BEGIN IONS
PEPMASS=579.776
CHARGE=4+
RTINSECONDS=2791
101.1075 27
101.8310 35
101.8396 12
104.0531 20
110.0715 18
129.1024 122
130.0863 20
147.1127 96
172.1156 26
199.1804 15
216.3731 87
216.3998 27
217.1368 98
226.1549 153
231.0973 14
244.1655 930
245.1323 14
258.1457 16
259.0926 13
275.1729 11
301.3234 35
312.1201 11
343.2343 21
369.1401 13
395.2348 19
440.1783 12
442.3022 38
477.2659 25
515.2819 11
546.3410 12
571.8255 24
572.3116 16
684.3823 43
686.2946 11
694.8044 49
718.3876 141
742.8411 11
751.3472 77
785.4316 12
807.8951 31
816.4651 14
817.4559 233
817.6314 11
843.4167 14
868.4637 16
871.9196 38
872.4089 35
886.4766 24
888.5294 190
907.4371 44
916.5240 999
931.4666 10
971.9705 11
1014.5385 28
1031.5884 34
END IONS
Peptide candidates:
  MIEEAGAIISTRHCNSQNGER	0.90
Modifications: none
Bond coverage: 8 of 20
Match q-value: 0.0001
Taxon: Mus musculus
Observed mass: 2315.075 Da
Residues whose order the peaks leave open: M1-I2, S10-R21
Peak labels:
694.8044: y12²⁺
751.3472: y13²⁺ +I
807.8951: y14²⁺ +I
843.4167: y15²⁺ +A
871.9196: y16²⁺ +G
907.4371: y17²⁺ +A
971.9705: y18²⁺ +E
245.1323: b2 +MI
686.2946: y12-NH3²⁺
742.8411: y13-NH3²⁺
217.1368: a2
104.0531: M immonium
110.0715: H immonium

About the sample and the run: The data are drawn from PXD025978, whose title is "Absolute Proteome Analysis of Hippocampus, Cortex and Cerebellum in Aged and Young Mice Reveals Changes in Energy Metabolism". The sample comes from Mus musculus. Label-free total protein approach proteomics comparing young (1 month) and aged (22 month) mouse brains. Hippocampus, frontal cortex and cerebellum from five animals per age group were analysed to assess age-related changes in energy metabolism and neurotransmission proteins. The sample: strain: C57BL/10J; extract: SDS lysate, MED FASP LysC and trypsin digest. The enzyme used for digestion was trypsin. MS instrument: Q Exactive HF | fragmentation: HCD.